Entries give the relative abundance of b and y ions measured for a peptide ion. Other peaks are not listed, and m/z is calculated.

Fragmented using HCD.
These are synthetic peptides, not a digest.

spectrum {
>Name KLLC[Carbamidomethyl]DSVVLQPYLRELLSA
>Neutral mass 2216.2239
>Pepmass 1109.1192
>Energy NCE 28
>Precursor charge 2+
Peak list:
* 177.087, 2 (y2)
* 242.186, 5 (b2)
* 290.171, 1 (y3)
* 355.270, 12 (b3)
* 515.301, 7 (b4)
* 630.328, 30 (b5)
* 688.399, 11 (y6)
* 717.360, 7 (b6)
* 801.483, 3 (y7)
* 816.428, 28 (b7)
* 843.474, 5 (b14²⁺)
* 907.995, 10 (b15²⁺)
* 915.497, 35 (b8)
* 964.546, 44 (y8)
* 988.530, 4 (y17²⁺)
* 1021.079, 79 (b17²⁺)
* 1028.581, 31 (b9)
* 1045.072, 3 (y18²⁺)
* 1061.599, 100 (y9)
* 1064.595, 32 (b18²⁺)
* 1156.639, 46 (b10)
* 1189.658, 28 (y10)
* 1302.742, 24 (y11)
* 1401.810, 14 (y12)
* 1500.878, 2 (y13)
* 1587.911, 2 (y14)
}

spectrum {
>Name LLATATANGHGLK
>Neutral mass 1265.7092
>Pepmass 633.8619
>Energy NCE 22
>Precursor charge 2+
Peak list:
* 147.113, 13 (y1)
* 227.175, 43 (b2)
* 260.197, 4 (y2)
* 298.213, 23 (b3)
* 317.218, 8 (y3)
* 399.260, 13 (b4)
* 454.277, 2 (y4)
* 470.297, 11 (b5)
* 485.259, 17 (y10²⁺)
* 511.299, 7 (y5)
* 520.778, 100 (y11²⁺)
* 577.320, 17 (y12²⁺)
* 625.342, 63 (y6)
* 642.382, 3 (b7)
* 696.379, 23 (y7)
* 797.426, 51 (y8)
* 868.464, 39 (y9)
* 950.505, 10 (b10)
* 969.511, 42 (y10)
* 1040.548, 64 (y11)
* 1120.611, 6 (b12)
}

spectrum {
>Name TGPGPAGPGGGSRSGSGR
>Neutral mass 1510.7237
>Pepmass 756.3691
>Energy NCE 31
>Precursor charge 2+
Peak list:
* 175.119, 28 (y1)
* 232.140, 8 (y2)
* 313.151, 12 (b4)
* 376.194, 11 (y4)
* 463.226, 44 (y5)
* 481.241, 8 (b6)
* 487.742, 6 (y11²⁺)
* 516.253, 16 (y12²⁺)
* 600.297, 39 (y14²⁺)
* 628.808, 6 (y15²⁺)
* 669.313, 39 (b17²⁺)
* 677.335, 100 (y16²⁺)
* 705.845, 45 (y17²⁺)
* 974.476, 20 (y11)
* 1031.498, 9 (y12)
* 1049.512, 11 (b13)
* 1256.609, 9 (y15)
* 1337.619, 19 (b17)
}

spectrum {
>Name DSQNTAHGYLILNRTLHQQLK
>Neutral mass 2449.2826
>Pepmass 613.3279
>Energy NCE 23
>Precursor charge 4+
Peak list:
* 203.066, 28 (b2)
* 331.125, 2 (b3)
* 455.277, 5 (y11³⁺)
* 492.972, 2 (y12³⁺)
* 546.215, 2 (b5)
* 569.328, 5 (y9²⁺)
* 612.020, 12 (y15³⁺)
* 625.870, 23 (y10²⁺)
* 635.699, 16 (y16³⁺)
* 669.381, 26 (y17³⁺)
* 682.412, 21 (y11²⁺)
* 707.396, 100 (y18³⁺)
* 738.954, 9 (y12²⁺)
* 750.082, 67 (y19³⁺)
* 779.092, 7 (y20³⁺)
* 848.996, 9 (y14²⁺)
* 917.526, 2 (y15²⁺)
* 974.396, 2 (b9)
}

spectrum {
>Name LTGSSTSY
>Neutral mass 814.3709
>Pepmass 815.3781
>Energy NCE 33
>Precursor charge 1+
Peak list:
* 182.081, 29 (y1)
* 215.139, 100 (b2)
* 269.113, 87 (y2)
* 272.160, 21 (b3)
* 359.193, 66 (b4)
* 370.161, 32 (y3)
* 446.225, 26 (b5)
* 457.193, 25 (y4)
* 601.246, 15 (y6)
* 702.294, 22 (y7)
}

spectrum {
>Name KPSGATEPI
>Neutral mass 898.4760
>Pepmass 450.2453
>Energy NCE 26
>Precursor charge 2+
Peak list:
* 132.102, 2 (y1)
* 226.155, 2 (b2)
* 229.155, 95 (y2)
* 336.172, 2 (b7²⁺)
* 384.698, 7 (b8²⁺)
* 441.246, 5 (b5)
* 542.293, 7 (b6)
* 671.336, 100 (b7)
* 768.389, 2 (b8)
}

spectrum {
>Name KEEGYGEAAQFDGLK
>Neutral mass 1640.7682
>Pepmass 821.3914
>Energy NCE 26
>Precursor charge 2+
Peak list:
* 147.113, 42 (y1)
* 258.145, 21 (b2)
* 260.197, 9 (y2)
* 317.218, 100 (y3)
* 387.187, 32 (b3)
* 432.245, 20 (y4)
* 432.690, 2 (b8²⁺)
* 444.209, 10 (b4)
* 532.238, 3 (b10²⁺)
* 579.314, 35 (y5)
* 607.272, 40 (b5)
* 663.286, 5 (b12²⁺)
* 664.294, 8 (b6)
* 691.797, 11 (b13²⁺)
* 692.823, 6 (y13²⁺)
* 707.372, 21 (y6)
* 748.339, 6 (b14²⁺)
* 757.344, 10 (y14²⁺)
* 778.409, 38 (y7)
* 793.336, 30 (b7)
* 849.446, 51 (y8)
* 864.373, 19 (b8)
* 935.411, 21 (b9)
* 978.489, 17 (y9)
* 1035.510, 90 (y10)
* 1063.469, 22 (b10)
* 1198.574, 23 (y11)
* 1210.537, 8 (b11)
* 1255.595, 59 (y12)
* 1325.564, 60 (b12)
* 1382.586, 19 (b13)
* 1384.638, 63 (y13)
* 1495.670, 33 (b14)
* 1513.681, 42 (y14)
}

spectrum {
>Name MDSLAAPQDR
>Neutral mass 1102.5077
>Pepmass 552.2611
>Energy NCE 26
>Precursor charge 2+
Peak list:
* 175.119, 4 (y1)
* 247.075, 27 (b2)
* 334.107, 25 (b3)
* 447.191, 3 (b4)
* 515.257, 90 (y4)
* 518.228, 8 (b5)
* 586.294, 71 (y5)
* 589.265, 8 (b6)
* 657.331, 100 (y6)
* 770.416, 19 (y7)
* 857.448, 36 (y8)
* 972.474, 19 (y9)
}